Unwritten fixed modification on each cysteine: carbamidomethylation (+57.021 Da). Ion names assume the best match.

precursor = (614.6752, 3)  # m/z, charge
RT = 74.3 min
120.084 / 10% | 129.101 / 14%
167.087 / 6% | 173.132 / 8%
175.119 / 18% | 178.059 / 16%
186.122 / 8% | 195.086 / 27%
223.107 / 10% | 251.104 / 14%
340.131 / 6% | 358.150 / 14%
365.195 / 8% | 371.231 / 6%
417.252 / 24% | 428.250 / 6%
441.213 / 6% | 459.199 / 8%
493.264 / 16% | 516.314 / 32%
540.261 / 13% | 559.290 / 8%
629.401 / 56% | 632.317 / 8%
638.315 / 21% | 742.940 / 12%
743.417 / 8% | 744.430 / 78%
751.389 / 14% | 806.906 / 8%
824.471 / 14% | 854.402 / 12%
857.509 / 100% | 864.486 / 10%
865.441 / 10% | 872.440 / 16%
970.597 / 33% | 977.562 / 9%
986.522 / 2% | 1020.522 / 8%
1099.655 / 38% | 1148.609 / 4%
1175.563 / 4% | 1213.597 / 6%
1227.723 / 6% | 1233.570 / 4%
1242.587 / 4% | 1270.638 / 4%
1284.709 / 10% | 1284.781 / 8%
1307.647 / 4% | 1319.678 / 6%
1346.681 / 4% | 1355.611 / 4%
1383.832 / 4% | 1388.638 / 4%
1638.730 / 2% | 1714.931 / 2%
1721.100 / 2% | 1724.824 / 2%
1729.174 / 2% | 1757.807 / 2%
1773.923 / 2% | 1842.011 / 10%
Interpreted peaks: 175.119 is y1, 186.122 is int(GK), 195.086 is b2, 358.150 is b3, 371.231 is int(KEI), 417.252 is y3, 428.250 is int(GKEI), 459.199 is b4, 493.264 is b9^2, 516.314 is y4, 540.261 is b5-H2O, 629.401 is y5, 742.940 is y13^2, 744.430 is y6, 824.471 is y14^2, 854.402 is b8-H2O, 857.509 is y7, 872.440 is b8, 970.597 is y8, 1099.655 is y9, 1227.723 is y10, 1383.832 is y12, 1842.011 is precursor
Top hit: GHYTVGKEIIDIVLER 0.99
Calculated mass: 1841.0047 Da; Cleavages seen: 12 of 15; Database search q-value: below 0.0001

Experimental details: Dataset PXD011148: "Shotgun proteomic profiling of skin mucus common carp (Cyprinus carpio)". The sample was obtained from Cyprinus carpio. Sample details: material: skin mucus; treatment: non-exposed control; group: non-exposed control. Proteins were proteolysed with trypsin. Measurements were performed with TripleTOF 5600 as the instrument.